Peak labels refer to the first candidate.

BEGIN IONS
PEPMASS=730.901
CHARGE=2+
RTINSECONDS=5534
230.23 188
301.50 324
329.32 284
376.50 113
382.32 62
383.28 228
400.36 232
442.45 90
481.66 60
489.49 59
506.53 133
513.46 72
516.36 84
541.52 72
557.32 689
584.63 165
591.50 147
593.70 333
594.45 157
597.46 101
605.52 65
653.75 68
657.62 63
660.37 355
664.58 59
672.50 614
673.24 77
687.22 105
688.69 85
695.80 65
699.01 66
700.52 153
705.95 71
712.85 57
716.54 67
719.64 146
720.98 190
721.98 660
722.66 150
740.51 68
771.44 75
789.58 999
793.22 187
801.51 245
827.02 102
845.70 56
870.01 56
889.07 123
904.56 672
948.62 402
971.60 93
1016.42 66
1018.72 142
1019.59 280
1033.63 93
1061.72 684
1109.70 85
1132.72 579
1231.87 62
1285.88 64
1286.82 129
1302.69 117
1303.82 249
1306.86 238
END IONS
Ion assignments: y3 (400.36), y4 (513.46), y5 (660.37), y6 (789.58), y7 (904.56), y8 (1019.59), y9 (1132.72), b1 (329.32), b2 (442.45), b3 (557.32), b4 (672.50), b5 (801.51), b6 (948.62), b7 (1061.72), b9 (1286.82), y3-H2O (382.32), y3-NH3 (383.28), y6-H2O (771.44), a1 (301.50), parent-H2O^2+ (721.98)
Peptide call: (tmt)-VIDDEFLPQR
How sure: very high
Modifications: a TMT 6/10/11-plex tag on the N-terminus
Molecular formula: C63[13C]4H106N15[15N]O20
Bond coverage: 8 of 9
Protein: Microtubule-associated protein (Map4, A0A0G2JFH2)
Residues: 108-117
Stretches of unproven order: P8-Q9

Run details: In terms of species, the sample is from Mus musculus. Conditions of this sample: strain: Diversity Outbred; material: heart; mixed in run: 10 mice of ages 6, 12 and 18 months, both sexes. Peptides were generated by digestion with trypsin. Acquisition: CID on Orbitrap Fusion. Fragments were measured at unit resolution, so match them within 0.5 m/z.